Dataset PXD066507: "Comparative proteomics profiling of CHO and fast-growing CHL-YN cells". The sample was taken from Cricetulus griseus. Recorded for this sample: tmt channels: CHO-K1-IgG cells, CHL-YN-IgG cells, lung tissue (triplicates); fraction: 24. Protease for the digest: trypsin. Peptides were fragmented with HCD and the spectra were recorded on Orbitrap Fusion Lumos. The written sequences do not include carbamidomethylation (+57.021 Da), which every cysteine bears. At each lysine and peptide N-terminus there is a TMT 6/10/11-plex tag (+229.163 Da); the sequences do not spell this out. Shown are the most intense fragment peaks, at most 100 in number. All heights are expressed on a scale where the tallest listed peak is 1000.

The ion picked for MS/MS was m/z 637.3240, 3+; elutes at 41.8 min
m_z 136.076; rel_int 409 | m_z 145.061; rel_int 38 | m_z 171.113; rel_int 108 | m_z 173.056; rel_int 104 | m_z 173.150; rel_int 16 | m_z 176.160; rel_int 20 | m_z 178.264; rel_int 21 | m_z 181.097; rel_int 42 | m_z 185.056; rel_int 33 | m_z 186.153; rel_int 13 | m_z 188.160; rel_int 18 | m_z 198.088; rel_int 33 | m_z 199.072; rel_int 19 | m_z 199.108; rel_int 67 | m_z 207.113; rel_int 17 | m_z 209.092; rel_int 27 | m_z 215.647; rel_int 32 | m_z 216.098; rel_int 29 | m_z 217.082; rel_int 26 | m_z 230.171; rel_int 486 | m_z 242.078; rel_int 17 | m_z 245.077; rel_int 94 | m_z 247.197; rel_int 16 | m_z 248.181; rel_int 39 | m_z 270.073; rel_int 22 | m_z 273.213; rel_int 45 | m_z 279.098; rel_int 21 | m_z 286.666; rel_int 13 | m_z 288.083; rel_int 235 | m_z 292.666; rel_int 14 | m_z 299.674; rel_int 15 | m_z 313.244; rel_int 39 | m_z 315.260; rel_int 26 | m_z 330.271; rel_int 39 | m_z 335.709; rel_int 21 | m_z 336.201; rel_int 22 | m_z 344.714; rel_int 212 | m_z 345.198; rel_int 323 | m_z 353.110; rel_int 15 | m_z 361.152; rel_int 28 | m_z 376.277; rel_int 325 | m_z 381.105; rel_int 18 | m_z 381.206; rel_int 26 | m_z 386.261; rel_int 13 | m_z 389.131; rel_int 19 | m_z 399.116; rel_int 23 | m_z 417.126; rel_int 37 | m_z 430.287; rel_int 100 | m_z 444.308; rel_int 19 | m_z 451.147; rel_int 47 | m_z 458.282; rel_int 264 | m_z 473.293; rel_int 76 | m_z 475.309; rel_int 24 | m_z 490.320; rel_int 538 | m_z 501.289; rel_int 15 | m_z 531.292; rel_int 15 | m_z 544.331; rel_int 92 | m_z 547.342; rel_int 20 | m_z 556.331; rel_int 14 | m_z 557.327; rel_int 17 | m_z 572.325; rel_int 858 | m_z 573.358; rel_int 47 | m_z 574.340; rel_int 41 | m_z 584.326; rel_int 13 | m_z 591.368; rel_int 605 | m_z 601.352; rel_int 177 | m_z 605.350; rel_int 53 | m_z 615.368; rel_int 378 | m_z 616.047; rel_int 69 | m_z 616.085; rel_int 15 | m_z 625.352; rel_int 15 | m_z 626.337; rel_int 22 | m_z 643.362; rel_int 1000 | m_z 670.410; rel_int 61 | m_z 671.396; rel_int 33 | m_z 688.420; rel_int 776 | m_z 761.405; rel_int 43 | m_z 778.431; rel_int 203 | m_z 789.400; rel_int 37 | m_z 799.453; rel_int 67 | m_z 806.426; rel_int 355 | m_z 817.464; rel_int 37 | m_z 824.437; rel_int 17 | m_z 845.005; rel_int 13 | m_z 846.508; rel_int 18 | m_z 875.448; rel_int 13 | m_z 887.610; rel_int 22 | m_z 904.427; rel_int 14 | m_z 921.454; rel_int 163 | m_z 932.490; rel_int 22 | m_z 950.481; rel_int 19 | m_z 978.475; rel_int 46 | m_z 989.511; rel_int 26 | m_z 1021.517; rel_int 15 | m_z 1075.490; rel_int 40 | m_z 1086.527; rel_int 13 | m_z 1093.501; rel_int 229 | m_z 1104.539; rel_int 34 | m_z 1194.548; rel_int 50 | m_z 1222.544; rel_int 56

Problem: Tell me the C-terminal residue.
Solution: K (lysine).

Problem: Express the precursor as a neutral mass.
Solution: The expression (m/z − 1.00728) × 3 evaluates to 1908.950 Da.

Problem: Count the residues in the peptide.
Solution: Residue count: 13.

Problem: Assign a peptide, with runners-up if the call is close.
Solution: DINAYN[Deamidated]GDEPTNK (confident)

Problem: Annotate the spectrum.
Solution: 376.277 y1 +K, 490.320 y2 +N, 591.368 y3 +T, 688.420 y4 +P, 344.714 y4++, 817.464 y5 +E, 932.490 y6 +D, 989.511 y7 +G, 1104.539 y8 +N[Deamidated], 345.198 b1 +D, 458.282 b2 +I, 572.325 b3 +N, 643.362 b4 +A, 806.426 b5 +Y, 921.454 b6 +N[Deamidated], 978.475 b7 +G, 1093.501 b8 +D, 1222.544 b9 +E, 473.293 y2-NH3, 573.358 y3-H2O, 574.340 y3-NH3, 670.410 y4-H2O, 671.396 y4-NH3, 335.709 y4-H2O++, 336.201 y4-NH3++, 799.453 y5-H2O, 1086.527 y8-H2O, 625.352 b4-H2O, 626.337 b4-NH3, 789.400 b5-NH3, 904.427 b6-NH3, 1075.490 b8-H2O, 430.287 a2, 544.331 a3, 615.368 a4, 778.431 a5, 950.481 a7, 1194.548 a9, 145.061 int(N[Deamidated]G-CO), 171.113 int(PT-CO), 173.056 int(N[Deamidated]G), 181.097 int(PT-H2O), 198.088 int(TN-H2O), 199.108 int(PT), 216.098 int(TN), 217.082 int(DE-CO), 245.077 int(DE), 279.098 int(YN[Deamidated]), 288.083 int(N[Deamidated]GD), 417.126 int(N[Deamidated]GDE), 451.147 int(YN[Deamidated]GD), 136.076 imm. Y, 230.171 tag ion

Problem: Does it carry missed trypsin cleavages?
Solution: No, none.

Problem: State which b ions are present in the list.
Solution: b1, b2, b3, b4, b5, b6, b7, b8 and b9.

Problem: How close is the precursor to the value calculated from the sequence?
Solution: Using the theoretical m/z of 637.3230, one obtains an error of +1.6 ppm.